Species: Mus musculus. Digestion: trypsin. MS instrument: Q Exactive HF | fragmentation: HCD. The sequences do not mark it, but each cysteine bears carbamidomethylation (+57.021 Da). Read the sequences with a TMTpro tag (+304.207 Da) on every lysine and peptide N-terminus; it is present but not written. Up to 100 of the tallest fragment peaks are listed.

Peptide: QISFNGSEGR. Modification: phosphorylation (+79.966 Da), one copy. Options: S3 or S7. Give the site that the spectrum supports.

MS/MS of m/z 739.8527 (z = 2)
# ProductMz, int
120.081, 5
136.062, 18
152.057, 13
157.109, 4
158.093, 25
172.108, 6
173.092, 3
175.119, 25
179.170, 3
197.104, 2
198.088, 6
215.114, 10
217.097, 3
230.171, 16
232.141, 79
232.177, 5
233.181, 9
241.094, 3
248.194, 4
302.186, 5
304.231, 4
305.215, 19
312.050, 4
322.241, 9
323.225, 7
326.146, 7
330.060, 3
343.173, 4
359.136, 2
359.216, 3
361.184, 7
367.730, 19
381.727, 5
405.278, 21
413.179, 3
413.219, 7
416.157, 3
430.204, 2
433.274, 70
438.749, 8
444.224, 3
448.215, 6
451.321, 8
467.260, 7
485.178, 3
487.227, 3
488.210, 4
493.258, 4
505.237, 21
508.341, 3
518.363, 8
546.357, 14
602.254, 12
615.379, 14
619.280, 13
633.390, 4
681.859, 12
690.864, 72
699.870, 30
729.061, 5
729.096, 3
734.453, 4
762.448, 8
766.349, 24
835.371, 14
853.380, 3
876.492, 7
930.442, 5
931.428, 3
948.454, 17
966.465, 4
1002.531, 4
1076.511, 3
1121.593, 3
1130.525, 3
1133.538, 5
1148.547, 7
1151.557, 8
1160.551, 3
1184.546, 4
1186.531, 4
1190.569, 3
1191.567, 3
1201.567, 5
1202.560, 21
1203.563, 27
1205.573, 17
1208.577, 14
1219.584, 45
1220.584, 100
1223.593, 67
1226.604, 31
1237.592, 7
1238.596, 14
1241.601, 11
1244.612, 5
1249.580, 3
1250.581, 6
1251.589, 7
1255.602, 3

The modification lies on S3, hence QIS[+79.9663]FNGSEGR. Supporting ion data: y5 at 505.237, y6 at 619.280 and y7 at 766.349. Fit: S3, not S7.

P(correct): 99%
Ion assignments:
mz,ion
175.119,y1
232.141,y2
361.184,y3
448.215,y4
505.237,y5
619.280,y6
766.349,y7
433.274,b1
546.357,b2
157.109,y1-H2O
158.093,y1-NH3
215.114,y2-NH3
343.173,y3-H2O
430.204,y4-H2O
487.227,y5-H2O
488.210,y5-NH3
602.254,y6-NH3
835.371,y8-H3PO4
948.454,y9-H3PO4
615.379,b3-H3PO4
762.448,b4-H3PO4
876.492,b5-H3PO4
405.278,a1
518.363,a2
690.864,precursor-H3PO4++
120.081,immonium F
305.215,intact tag